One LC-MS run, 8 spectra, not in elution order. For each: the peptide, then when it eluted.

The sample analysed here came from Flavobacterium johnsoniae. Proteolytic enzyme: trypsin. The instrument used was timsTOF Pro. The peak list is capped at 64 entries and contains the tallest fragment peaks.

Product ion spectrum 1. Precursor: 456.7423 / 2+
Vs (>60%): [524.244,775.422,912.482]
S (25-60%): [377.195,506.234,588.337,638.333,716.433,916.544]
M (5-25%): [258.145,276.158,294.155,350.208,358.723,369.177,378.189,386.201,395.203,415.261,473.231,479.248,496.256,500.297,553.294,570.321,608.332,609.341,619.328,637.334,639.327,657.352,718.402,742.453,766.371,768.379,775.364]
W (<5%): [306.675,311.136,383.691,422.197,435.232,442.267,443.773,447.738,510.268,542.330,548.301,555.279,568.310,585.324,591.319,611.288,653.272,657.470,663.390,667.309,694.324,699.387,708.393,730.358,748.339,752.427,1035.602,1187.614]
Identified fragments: {"y2 +EK": 276.158, "y5 +TEI": 619.328, "y6 +V": 718.402, "y7 +G": 775.422, "b3 +HGV": 294.155, "b4 +T": 395.203, "b5 +E": 524.244, "b6 +I": 637.334, "b7 +E": 766.371, "b7(2+)": 383.691, "y2-H2O": 258.145, "b4-H2O": 377.195, "b5-H2O": 506.234, "parent-H2O(2+)": 447.738, "parent": 912.482}
Peptide: HGVTEIEK
Est. probability: 99%
Other contenders: none found
tR = 11.0 min

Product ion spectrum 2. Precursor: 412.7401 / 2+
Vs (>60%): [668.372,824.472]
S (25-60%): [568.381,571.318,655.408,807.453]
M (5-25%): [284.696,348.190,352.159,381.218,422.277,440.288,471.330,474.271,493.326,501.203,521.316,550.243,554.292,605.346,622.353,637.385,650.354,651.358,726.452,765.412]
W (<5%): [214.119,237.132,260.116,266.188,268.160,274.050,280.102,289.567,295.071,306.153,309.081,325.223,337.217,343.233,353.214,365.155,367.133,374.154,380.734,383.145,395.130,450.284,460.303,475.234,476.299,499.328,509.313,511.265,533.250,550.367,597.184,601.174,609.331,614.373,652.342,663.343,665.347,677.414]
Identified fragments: {"y4": 474.271, "y5 +P": 571.318, "y6 +P": 668.372, "b4": 450.284, "b5 +A": 521.316, "b6 +E": 650.354, "y5-NH3": 554.292, "y6-NH3": 651.358, "b2-NH3": 237.132, "a5": 493.326, "parent": 824.472}
Peptide: RPPVAER
Est. probability: 99%
Other contenders: none found
tR = 1.9 min

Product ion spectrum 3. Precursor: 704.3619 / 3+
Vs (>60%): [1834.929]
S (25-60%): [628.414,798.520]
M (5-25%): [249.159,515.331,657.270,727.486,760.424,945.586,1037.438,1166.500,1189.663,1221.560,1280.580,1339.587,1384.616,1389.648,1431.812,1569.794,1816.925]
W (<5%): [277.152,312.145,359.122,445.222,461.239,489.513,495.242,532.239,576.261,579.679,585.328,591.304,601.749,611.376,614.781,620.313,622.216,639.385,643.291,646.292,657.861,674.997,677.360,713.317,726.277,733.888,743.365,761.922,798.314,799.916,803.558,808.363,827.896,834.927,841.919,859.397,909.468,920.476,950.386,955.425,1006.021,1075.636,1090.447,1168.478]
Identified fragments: {"y4": 515.331, "y5 +L": 628.414, "y6 +V": 727.486, "y7 +A": 798.520, "y8 +F": 945.586, "y10 +DE": 1189.663, "y12 +KN": 1431.812, "y16": 1834.929, "b2 +YI": 277.152, "b9": 1037.438, "b10 +E": 1166.500, "b12 +FA": 1384.616, "y5-NH3": 611.376, "y16-H2O": 1816.925, "y16-NH3(2+)": 909.468, "a2": 249.159, "int NDE": 359.122}
Peptide: YISDNSKNDEFAVLNLIR
Est. probability: 99%
Other contenders: none found
tR = 48.4 min

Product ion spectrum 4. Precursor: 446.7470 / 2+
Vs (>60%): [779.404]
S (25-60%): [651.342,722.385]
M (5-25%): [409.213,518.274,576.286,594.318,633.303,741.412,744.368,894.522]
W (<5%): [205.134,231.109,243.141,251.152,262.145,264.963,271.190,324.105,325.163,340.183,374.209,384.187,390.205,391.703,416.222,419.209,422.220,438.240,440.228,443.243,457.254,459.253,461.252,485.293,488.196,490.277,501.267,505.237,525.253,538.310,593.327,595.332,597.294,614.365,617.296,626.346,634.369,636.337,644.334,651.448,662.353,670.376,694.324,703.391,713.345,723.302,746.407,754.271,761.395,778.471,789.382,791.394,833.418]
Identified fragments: {"y2 +DK": 262.145, "y3 +F": 409.213, "y5 +GK": 594.318, "y6 +G": 651.342, "y7 +A": 722.385, "y8 +G": 779.404, "y8(2+)": 390.205, "y8-H2O": 761.395, "parent-NH3(2+)": 438.240}
Peptide: IGAGGKFDK
Est. probability: 99%
Other contenders: none found
tR = 11.4 min

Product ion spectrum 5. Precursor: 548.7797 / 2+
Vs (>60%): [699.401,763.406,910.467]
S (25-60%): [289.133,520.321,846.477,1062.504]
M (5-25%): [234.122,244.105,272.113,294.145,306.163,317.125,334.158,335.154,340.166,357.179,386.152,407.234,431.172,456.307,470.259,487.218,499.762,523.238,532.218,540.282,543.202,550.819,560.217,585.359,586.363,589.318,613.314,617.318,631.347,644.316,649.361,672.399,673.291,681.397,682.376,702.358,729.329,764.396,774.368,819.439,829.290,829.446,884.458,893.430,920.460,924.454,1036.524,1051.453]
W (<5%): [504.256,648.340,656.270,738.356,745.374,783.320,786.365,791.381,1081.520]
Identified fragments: {"y2 +M(ox)K": 294.145, "y3 +I": 407.234, "y4 +L": 520.321, "y5 +E": 649.361, "y6 +N": 763.406, "y7 +F": 910.467, "b2 +WF": 334.158, "y5-CH4SO": 585.359, "y5-H2O": 631.347, "y7-CH4SO": 846.477, "y7-NH3": 893.430, "b3-NH3": 431.172, "b4-NH3": 560.217, "b5-NH3": 673.291, "a2": 306.163, "int NEL": 357.179}
Peptide: WFNELIM(ox)K
Est. probability: 99%
Other contenders: none found
tR = 39.0 min

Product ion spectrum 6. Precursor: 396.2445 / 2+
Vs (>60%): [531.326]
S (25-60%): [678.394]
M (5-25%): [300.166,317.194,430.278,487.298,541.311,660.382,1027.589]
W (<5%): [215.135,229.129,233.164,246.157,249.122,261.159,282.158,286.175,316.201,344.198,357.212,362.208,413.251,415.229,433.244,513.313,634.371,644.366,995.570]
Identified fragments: {"y2 +AR": 246.157, "y3 +A": 317.194, "y4 +I": 430.278, "y5 +T": 531.326, "y6 +F": 678.394, "b2 +LF": 261.159, "b3 +T": 362.208, "y2-NH3": 229.129, "y3-NH3": 300.166, "y4-NH3": 413.251, "y5-H2O": 513.313, "y6-H2O": 660.382, "b3-H2O": 344.198, "a2": 233.164, "int FT": 249.122, "int TIA": 286.175, "int TIAA": 357.212, "int FTIA": 433.244}
Peptide: LFTIAAR
Est. probability: 99%
Other contenders: none found
tR = 30.8 min

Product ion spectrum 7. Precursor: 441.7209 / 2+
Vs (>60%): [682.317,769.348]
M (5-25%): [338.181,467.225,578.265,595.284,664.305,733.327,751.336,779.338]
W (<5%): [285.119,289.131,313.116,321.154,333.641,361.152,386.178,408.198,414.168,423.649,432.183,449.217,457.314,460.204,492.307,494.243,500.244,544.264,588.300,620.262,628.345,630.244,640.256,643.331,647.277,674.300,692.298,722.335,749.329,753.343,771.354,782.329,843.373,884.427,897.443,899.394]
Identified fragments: {"y2 +YR": 338.181, "y3 +E": 467.225, "y4 +Q": 595.284, "y5 +S": 682.317, "y6 +S": 769.348, "y2-NH3": 321.154, "y3-H2O": 449.217, "y5-H2O": 664.305, "y6-H2O": 751.336}
Peptide: LSSQEYR
Est. probability: 99%
Other contenders: none found
tR = 10.8 min

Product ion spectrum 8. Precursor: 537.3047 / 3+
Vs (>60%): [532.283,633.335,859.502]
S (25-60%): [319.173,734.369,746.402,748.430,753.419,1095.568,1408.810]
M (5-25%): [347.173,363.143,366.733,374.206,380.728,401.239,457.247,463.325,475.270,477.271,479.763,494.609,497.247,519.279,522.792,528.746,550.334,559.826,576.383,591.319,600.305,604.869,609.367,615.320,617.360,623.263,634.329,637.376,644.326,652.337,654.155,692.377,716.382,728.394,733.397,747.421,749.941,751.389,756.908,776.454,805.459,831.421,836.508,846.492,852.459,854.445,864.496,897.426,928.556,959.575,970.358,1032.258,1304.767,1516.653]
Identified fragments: {"y3 +GSR": 319.173, "y5 +GV": 475.270, "y6 +G": 532.283, "y7 +T": 633.335, "y8 +L": 746.402, "y9 +I": 859.502, "y12(2+) +IHV": 604.869, "y14 +SI": 1408.810, "y15(2+) +S": 748.430, "b6": 652.337, "b8 +VI": 864.496, "y5-H2O": 457.247, "y7-H2O": 615.320, "y8-H2O": 728.394, "y13-NH3": 1304.767, "b6-H2O": 634.329, "b7-H2O": 733.397, "b7-NH3": 734.369, "b8-H2O": 846.492, "b9-H2O": 959.575, "b13-H2O(2+)": 637.376, "parent(2+)": 805.459, "int SSII": 401.239}
Peptide: NSSIIHVILTGGVGSR
Est. probability: 99%
Other contenders: none found
tR = 41.8 min